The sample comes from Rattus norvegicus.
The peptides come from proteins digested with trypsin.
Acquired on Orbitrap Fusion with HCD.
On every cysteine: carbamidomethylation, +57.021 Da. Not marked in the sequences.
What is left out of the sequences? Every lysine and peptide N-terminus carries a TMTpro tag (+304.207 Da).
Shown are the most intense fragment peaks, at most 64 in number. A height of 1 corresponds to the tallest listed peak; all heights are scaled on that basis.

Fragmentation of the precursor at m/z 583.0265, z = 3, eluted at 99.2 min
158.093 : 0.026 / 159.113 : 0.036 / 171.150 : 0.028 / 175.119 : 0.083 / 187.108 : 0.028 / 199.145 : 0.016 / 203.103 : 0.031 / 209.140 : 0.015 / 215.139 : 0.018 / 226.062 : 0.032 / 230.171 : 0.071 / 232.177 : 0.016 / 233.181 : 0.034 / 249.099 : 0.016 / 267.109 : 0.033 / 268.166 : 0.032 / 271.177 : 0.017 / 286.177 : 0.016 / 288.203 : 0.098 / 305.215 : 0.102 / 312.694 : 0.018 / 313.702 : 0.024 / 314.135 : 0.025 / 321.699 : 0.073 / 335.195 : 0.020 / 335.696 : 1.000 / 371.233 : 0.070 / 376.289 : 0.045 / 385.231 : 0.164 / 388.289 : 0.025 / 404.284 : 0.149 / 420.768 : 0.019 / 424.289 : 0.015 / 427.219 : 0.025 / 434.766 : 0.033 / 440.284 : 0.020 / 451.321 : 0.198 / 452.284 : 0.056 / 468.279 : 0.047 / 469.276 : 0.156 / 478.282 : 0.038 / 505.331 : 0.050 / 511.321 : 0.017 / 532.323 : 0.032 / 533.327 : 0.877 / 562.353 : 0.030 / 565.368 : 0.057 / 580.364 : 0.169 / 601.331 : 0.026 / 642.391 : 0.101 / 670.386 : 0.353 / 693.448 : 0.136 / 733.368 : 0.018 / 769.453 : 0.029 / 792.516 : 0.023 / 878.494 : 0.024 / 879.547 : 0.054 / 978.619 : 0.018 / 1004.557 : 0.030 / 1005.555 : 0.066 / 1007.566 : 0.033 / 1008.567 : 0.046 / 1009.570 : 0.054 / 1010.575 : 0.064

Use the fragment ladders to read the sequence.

The neutral mass is 1746.058 Da for the 3+ precursor at m/z 583.0265.

Beginning at water plus a proton (19.018), read the y ions from the C-terminus:
y1 451.321: +432.303 = K(+304.21)
y2 580.364: +129.043 = E
y3 693.448: +113.084 = L/I
y4 792.516: +99.068 = V
y5 879.547: +87.031 = S
y6 978.619: +99.072 = V
Last y ion to whole peptide (MH+): 768.45 = a gap that this step does not resolve

The b ions, taken from the N-terminus, build up from a proton (1.007):
b1 404.284: +403.277 = V with the terminal +304.21
b2 533.327: +129.043 = E
b3 670.386: +137.059 = H
b4 769.453: +99.067 = V

Peptide: VEHVVSVLEK | calculated mass: 1746.054 Da. Caveat: nothing in these steps tells L from I.

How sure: confident, 99%
Ion assignments: int VS-CO = 159.11; int VV-CO = 171.15; int VS = 187.11; int VV = 199.15; int EH-H2O = 249.10; int EH = 267.11; int VVS-H2O = 268.17; int VVS = 286.18; whole tag = 305.22; b3++ = 335.70; a1 = 376.29; b4++ = 385.23; b1 = 404.28; b5++ = 434.77; y1 = 451.32; b6-H2O++ = 469.28; b6++ = 478.28; a2 = 505.33; b2 = 533.33; y2-H2O = 562.35; y2 = 580.36; a3 = 642.39; b3 = 670.39; y3 = 693.45; b4 = 769.45; y4 = 792.52; y5 = 879.55; y6 = 978.62